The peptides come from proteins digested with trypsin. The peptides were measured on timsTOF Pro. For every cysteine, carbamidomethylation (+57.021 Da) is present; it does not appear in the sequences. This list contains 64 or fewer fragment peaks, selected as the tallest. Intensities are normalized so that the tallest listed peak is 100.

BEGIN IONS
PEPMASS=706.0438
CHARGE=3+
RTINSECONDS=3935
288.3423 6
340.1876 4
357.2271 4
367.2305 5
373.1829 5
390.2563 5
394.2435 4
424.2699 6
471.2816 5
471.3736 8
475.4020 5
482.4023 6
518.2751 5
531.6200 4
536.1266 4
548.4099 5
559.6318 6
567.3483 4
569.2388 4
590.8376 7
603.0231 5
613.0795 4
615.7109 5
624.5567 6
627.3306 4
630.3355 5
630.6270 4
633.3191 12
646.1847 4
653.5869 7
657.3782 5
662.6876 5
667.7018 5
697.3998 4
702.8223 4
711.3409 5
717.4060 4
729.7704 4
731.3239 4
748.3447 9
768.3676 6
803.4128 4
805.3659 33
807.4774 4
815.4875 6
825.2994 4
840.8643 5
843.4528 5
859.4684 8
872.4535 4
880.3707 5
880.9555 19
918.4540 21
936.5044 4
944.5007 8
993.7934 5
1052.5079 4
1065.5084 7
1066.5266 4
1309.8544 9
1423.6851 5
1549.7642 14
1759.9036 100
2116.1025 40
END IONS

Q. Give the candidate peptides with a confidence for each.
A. DLKPIKPMQFLGDEETVR
Confidence in the match: confident, 99%

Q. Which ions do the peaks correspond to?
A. 633.3191 = y5 | 748.3447 = y6 | 805.3659 = y7 | 918.4540 = y8 | 1065.5084 = y9 | 711.3409 = y12++ | 1549.7642 = y13 | 1759.9036 = y15 | 944.5007 = y16++ | 667.7018 = y17+++ | 567.3483 = b5 | 357.2271 = y3-H2O | 731.3239 = y6-NH3 | 702.8223 = y12-NH3++ | 340.1876 = b3-NH3 | 2116.1025 = precursor